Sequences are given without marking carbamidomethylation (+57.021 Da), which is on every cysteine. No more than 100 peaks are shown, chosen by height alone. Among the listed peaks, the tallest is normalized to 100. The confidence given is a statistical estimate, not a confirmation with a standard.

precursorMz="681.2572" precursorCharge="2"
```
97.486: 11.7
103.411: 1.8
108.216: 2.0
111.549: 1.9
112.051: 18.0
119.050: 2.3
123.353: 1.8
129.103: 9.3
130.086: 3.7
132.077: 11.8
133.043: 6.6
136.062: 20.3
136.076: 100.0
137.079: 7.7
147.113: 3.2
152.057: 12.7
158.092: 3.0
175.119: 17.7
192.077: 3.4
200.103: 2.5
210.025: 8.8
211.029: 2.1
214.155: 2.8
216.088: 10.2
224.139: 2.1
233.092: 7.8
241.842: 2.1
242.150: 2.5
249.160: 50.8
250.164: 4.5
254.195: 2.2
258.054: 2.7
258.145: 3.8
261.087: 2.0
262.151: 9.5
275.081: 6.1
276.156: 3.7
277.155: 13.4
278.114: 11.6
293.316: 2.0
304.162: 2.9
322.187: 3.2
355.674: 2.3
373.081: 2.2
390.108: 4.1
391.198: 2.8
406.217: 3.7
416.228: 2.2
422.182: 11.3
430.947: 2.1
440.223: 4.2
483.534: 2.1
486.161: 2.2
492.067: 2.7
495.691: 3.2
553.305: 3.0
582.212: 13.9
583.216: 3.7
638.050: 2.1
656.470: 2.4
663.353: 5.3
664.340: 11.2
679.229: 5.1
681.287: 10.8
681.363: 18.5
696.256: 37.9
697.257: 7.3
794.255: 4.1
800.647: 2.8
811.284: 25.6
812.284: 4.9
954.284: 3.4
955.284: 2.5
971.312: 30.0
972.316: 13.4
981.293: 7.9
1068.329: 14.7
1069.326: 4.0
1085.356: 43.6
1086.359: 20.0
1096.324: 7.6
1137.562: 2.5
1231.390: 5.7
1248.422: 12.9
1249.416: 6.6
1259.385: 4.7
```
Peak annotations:
| m/z | ion |
|---|---|
| 136.076 | Y immonium |
| 249.160 | a2+ |
| 1085.356 | y8+ |
| 696.256 | y5+ |
| 971.312 | y7+ |
| 811.284 | y6+ |
| 1086.359 | y8+ iso1 |
| 175.119 | y1+ |
| 1068.329 | y8-NH3+ |
| 582.212 | y4+ |
| 972.316 | y7+ iso1 |
| 277.155 | b2+ |
| 1248.422 | y9+ |
| 278.114 | YN internal |
| 422.182 | y3+ |
| 262.151 | y2+ |
| 137.079 | Y immonium iso1 |
| 697.257 | y5+ iso1 |
| 133.043 | C(cam) immonium |
| 1249.416 | y9+ iso1 |
| 275.081 | NC internal |
| 1231.390 | y9-NH3+ |
| 679.229 | y5-NH3+ |
| 812.284 | y6+ iso1 |
| 250.164 | a2+ iso1 |
| 794.255 | y6-NH3+ |
| 390.108 | NCD internal |
| 1069.326 | y8-NH3+ iso1 |
| 583.216 | y4+ iso1 |
| 954.284 | y7-NH3+ |
| 158.092 | y1-NH3+ |
| 391.198 | b3+ |
| 955.284 | y7-NH3+ iso1 |
| 486.161 | y7++ |
Peptide candidates:
  IYNCDNCCSR - secure, 99%
Modifications: only the fixed ones
Elemental formula: C51H80N18O20S3
Explained intensity: 65%
Bond coverage: 9 of 9
Measured neutral mass: 1360.500 Da
Order taken from the database: none

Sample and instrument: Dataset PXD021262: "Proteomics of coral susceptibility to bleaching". The peptides come from proteins digested with trypsin. Spectra were acquired by HCD fragmentation; the instrument was Q Exactive.